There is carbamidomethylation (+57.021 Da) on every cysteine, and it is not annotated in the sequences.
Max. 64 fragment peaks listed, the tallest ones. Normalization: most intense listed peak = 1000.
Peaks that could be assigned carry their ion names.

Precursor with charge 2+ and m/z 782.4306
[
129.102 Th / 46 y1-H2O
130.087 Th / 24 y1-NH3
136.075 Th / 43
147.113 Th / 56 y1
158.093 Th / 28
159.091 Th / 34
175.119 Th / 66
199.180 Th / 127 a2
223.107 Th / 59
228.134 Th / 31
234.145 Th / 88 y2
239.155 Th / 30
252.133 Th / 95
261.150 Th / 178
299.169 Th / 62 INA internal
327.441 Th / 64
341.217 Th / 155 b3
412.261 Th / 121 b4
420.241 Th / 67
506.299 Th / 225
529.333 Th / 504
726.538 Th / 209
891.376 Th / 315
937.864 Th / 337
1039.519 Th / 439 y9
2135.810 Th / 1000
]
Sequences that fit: {"IINAICQSGFLISK": 0.90}
Modified residues: only the fixed ones | Chemical formula: C70H118N18O20S | Matched intensity: 25% | Cleavages seen: 5 of 13 | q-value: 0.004 | From protein: Nucleoside diphosphate kinase (CHLRE_12g558700v5, A8JGW5) | Location: 109-122 | Order taken from the database: I1-N3, C6-I12

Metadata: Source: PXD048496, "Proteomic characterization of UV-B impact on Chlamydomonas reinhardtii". This sample is of Chlamydomonas reinhardtii origin. The peptides come from proteins digested with trypsin. The instrument used was Q Exactive HF.